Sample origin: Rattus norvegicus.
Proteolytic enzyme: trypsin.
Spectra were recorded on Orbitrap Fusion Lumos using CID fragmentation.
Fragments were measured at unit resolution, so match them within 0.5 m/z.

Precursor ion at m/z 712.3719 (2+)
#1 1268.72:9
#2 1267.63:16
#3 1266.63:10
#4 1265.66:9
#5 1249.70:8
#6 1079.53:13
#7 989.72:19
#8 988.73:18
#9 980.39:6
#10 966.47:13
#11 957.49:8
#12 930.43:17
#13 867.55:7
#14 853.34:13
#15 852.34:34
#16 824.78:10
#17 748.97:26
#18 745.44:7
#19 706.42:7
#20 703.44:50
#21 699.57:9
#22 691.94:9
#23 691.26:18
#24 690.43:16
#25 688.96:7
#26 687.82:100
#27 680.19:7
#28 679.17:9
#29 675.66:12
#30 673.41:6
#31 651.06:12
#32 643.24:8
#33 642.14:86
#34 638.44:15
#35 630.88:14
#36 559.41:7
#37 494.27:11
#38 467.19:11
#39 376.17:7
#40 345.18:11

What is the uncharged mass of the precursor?
The expression (m/z − 1.00728) × 2 evaluates to 1422.729 Da.

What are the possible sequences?
1) (tmt)-DITNQETFAR, probability 99%

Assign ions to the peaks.
703.44 = p-H2O^2 | 930.43 = b6 | 966.47 = y8 | 1079.53 = y9 | 345.18 = b1 | 494.27 = y4 | 1249.70 = b9 | 559.41 = b3 | 673.41 = b4

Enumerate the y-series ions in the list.
y4, y8 and y9.

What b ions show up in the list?
b1, b3, b4, b6 and b9.

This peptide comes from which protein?
small monomeric GTPase (Rab5b, F7F3T1), residues 101 to 110; the same sequence is also encoded elsewhere (other genes: 1).